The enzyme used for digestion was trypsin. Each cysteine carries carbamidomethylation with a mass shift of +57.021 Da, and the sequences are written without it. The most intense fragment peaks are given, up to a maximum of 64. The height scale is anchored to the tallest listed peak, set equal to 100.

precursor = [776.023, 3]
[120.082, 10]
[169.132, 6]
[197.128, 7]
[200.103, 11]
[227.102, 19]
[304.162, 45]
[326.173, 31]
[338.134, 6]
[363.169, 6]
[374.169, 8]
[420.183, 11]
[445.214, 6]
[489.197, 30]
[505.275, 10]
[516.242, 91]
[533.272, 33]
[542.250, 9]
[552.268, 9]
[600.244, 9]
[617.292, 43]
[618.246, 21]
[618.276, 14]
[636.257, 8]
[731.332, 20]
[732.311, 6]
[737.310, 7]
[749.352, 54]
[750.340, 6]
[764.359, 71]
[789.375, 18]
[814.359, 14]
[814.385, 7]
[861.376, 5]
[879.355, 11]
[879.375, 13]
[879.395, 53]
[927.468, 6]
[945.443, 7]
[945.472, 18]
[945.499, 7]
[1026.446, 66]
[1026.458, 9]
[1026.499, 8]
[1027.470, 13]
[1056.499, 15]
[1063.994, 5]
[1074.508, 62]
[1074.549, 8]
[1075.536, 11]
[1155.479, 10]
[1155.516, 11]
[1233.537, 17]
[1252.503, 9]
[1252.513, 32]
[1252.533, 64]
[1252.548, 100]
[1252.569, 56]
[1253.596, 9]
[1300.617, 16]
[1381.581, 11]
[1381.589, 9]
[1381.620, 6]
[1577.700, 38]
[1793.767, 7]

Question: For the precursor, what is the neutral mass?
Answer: 2325.047 Da, found by subtracting 1.00728 from the m/z and multiplying the difference by 3.

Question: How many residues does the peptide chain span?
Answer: Peptide length = 20 residues.

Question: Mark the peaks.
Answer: 304.162 = y2 +ER, 516.242 = y4 +PD, 617.292 = y5 +T, 764.359 = y6 +F, 879.375 = y7 +D, 1026.458 = y8 +F, 1155.479 = y9 +E, 1252.548 = y10 +P, 1381.589 = y11 +E, 1577.700 = y13 +PV, 789.375 = y13 2+, 1793.767 = y15 +SE, 1063.994 = y18 2+ +YGI, 200.103 = b2 +AQ, 363.169 = b3 +Y, 420.183 = b4 +G, 533.272 = b5 +I, 749.352 = b7 +SE, 945.472 = b9 +PV, 1074.508 = b10 +E, 1300.617 = b12 +PE, 374.169 = y6-NH3 2+, 861.376 = y7-H2O, 618.276 = y10-NH3 2+, 945.443 = y16-NH3 2+, 731.332 = b7-H2O, 732.311 = b7-NH3, 927.468 = b9-H2O, 1056.499 = b10-H2O, 505.275 = a5, 169.132 = int PV-CO, 197.128 = int PV, 227.102 = int EP, 326.173 = int EPV, 489.197 = int PEFD, 552.268 = int PVEPE, 737.310 = int PEFDFT, 120.082 = imm F

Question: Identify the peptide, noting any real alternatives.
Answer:
  AQYGISEPVEPEFDFTPDER, 99%

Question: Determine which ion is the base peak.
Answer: The peak at m/z 1252.548 belongs to y10, i.e. the last 10 residues (PEFDFTPDER), charge 1+.

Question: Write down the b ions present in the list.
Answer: b2, b3, b4, b5, b7, b9, b10 and b12.

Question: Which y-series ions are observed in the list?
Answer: y2, y4, y5, y6, y7, y8, y9, y10, y11, y13, y15 and y18.

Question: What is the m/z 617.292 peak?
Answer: m/z 617.292 = y5; the last 5 residues (TPDER), charge 1+.